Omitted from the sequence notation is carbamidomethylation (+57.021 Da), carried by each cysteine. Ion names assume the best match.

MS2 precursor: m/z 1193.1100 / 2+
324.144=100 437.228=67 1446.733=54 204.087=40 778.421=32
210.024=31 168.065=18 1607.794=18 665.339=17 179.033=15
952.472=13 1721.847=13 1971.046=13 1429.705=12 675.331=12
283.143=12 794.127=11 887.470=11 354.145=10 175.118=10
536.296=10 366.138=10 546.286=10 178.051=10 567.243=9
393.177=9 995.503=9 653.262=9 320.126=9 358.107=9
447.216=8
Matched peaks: 447.216 = y4, 546.286 = y5, 675.331 = y6, 1607.794 = y15, 324.144 = b2, 437.228 = b3, 536.296 = b4, 665.339 = b5, 778.421 = b6, 320.126 = int(GDF)
Possible peptides:
1) WHLVEISSQGDFVVLEVDGQK (0.99)
PTMs: none | Chemical formula: C108H165N27O34 | Precursor error: +1.8 ppm | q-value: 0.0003 | Source protein: Sex hormone-binding globulin (shbg, A0A1S3N6W1) | Taxon: Salmo salar | Measured neutral mass: 2384.205 Da | Stretches of unproven order: W1-H2, S7-L15, D18-K21

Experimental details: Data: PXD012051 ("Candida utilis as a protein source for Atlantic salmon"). Organism: Salmo salar. Conditions of this sample: material: blood plasma. Digestion of the proteins employed trypsin. Analysis was carried out on Q Exactive.